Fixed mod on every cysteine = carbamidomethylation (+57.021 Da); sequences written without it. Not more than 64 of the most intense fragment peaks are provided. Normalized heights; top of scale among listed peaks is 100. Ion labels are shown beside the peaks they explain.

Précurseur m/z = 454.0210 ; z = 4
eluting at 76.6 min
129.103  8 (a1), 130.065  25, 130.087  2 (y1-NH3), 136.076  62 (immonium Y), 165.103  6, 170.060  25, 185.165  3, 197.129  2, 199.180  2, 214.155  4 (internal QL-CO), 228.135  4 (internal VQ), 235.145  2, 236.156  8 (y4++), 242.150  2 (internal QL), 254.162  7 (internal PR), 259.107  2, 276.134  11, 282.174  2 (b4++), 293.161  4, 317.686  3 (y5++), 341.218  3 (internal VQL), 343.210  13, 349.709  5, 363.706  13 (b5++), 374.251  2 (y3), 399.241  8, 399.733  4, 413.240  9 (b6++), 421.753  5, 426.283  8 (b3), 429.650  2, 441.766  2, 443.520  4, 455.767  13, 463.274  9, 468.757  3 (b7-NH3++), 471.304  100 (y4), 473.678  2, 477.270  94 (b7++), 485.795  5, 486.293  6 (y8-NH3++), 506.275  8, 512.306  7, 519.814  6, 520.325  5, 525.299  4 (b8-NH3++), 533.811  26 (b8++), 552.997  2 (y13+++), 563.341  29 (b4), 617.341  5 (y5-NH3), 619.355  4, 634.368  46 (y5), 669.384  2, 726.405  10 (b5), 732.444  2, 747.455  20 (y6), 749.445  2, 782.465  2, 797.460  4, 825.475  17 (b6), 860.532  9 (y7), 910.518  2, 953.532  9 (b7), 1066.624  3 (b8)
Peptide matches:
1. (carb)-LIRHYVQLLYPRAK - firm
Calculated monoisotopic mass: 1812.0523 Da
Precursor error: +1.5 ppm
Matched intensity: 73%
Species: Homo sapiens
Observed mass: 1812.055 Da
Order taken from the database: I2-R3, R12-K14

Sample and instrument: The sample under study is from Homo sapiens. Recorded for this sample: strain: U2OS; treatment: untreated; time: 0 h; extract: His10-SUMO-2 conjugate purification (denaturing). The enzyme used for digestion was trypsin. Fragmentation | HCD.